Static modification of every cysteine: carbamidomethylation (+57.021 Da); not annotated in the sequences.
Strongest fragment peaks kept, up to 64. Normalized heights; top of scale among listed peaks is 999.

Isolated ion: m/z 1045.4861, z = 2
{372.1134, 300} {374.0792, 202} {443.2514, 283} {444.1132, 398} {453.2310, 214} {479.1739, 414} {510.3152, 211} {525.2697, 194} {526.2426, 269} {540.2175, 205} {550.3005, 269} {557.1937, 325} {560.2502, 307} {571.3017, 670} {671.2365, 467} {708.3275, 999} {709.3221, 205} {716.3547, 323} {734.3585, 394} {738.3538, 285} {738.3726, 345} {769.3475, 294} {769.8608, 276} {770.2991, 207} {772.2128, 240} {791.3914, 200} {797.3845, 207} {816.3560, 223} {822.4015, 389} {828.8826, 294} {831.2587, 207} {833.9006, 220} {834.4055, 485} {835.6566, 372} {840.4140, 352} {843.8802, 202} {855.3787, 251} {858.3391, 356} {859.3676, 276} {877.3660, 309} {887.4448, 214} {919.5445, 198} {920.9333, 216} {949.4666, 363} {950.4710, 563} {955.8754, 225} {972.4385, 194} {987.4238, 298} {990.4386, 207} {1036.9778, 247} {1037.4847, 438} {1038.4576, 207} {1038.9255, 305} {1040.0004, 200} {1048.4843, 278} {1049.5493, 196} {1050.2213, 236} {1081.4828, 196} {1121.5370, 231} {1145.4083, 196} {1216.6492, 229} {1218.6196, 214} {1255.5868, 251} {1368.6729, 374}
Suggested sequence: ISEIQYGDTLLSTYDDEK - 0.60; or other - 0.40
Neutral mass: 2088.958 Da
What each peak is:
443.25: b4
571.30: b5
716.35: b6-H2O
734.36: b6
791.39: b7
990.44: b9-NH3
1036.98: precursor-NH3^2+
1037.48: precursor-NH3^2+ iso1

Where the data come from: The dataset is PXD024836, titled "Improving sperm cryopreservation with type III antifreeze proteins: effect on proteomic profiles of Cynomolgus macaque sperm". The sample: organism: Macaca fascicularis; material: sperm. The protease used was trypsin. Mass spectrometer used: timsTOF Pro.